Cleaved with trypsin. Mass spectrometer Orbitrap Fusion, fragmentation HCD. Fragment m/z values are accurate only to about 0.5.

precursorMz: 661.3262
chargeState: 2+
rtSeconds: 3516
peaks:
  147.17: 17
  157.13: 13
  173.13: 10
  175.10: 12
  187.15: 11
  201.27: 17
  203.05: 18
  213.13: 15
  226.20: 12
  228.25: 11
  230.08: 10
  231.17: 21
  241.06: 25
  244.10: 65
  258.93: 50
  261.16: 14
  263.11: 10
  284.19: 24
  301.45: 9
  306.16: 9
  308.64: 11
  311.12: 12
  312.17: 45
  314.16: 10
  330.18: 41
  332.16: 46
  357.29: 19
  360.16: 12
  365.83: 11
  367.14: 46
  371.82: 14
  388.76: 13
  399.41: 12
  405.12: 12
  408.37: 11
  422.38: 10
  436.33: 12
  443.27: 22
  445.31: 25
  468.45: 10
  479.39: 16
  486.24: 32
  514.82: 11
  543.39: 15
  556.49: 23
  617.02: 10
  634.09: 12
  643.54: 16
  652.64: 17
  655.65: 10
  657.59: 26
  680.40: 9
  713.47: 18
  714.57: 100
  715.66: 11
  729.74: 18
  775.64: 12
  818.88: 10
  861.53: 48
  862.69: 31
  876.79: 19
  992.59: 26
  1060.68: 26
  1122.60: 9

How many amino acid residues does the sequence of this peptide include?
Peptide length = 12 residues.

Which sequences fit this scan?
EEAMFGTAQLPK - near certain

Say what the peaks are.
y1 147.17, y2 244.10, y3 357.29, y5 556.49, y6 657.59, y7 714.57, y8 861.53, y9 992.59, b2 258.93, b3 330.18, y2-H2O 226.20, b2-H2O 241.06, b3-H2O 312.17, b4-H2O 443.27, a2 231.17, p-H2O++ 652.64, y7 M+1 715.66, y8 M+1 862.69

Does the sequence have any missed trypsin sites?
The peptide contains none.

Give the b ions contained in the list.
b2 and b3.

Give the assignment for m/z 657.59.
Peak m/z 657.59 -> y6: the last 6 residues (TAQLPK), charge 1+.